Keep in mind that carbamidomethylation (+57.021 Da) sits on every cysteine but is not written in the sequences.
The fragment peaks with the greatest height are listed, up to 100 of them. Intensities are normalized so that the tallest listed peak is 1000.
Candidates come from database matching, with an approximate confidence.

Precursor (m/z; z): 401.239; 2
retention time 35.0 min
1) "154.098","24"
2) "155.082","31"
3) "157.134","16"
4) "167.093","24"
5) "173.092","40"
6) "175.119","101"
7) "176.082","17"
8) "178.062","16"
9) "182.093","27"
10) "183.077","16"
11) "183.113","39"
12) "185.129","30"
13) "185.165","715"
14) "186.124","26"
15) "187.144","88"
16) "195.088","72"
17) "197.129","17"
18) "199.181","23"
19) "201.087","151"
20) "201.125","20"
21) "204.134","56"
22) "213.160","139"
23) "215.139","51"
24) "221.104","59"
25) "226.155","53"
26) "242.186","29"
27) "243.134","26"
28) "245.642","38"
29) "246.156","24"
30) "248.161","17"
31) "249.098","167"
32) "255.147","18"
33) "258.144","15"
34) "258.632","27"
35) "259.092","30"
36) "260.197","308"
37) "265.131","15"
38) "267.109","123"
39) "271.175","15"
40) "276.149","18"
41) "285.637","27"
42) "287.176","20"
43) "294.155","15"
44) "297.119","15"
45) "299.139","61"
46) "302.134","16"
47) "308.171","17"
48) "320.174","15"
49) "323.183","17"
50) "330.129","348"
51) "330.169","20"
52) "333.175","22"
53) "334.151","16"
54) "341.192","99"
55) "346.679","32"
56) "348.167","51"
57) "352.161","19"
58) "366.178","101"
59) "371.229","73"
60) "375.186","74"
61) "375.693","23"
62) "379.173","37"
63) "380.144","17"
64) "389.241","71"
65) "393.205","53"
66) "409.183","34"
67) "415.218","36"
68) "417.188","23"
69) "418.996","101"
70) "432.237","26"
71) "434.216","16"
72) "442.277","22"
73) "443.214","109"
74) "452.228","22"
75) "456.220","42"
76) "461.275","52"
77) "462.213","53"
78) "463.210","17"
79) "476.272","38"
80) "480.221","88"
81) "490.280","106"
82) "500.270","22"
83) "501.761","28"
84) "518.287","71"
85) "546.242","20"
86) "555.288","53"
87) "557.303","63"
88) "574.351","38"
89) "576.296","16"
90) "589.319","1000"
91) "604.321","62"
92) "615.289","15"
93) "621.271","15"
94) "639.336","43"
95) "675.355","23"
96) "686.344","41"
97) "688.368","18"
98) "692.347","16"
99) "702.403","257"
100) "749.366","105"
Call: VLAEELK (0.65); else VIAEEIK (0.35)
I/L variants: identical fragment masses.
Assignments for the first candidate:
y2	260.197
y3	389.241
y4	518.287
y5	589.319
y6	702.403
b2	213.160
y2-H2O	242.186
y3-H2O	371.229
y4-H2O	500.270
a2	185.165
internal-AEE	330.129
internal-LAEE	443.214
Probable second peptide in the scan: EHVNVGTIGHVDHGK, 4+, precursor 400.46. Ions: y2 204.134, b2 267.109, y3 341.192, b3 366.178, y4 456.220, b4 480.221, y5 555.288, y6 692.347, y7 749.366

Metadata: The specimen is from Aquifex aeolicus. The sample: strain: VF5; material: cells; medium: SME mineral medium with thiosulfate under H2/CO2; time: late exponential phase; extract: total protein extract (5% SDS), S-Trap digestion. The protein sample was treated with trypsin for digestion. Spectra were acquired by HCD fragmentation; the instrument was Q Exactive.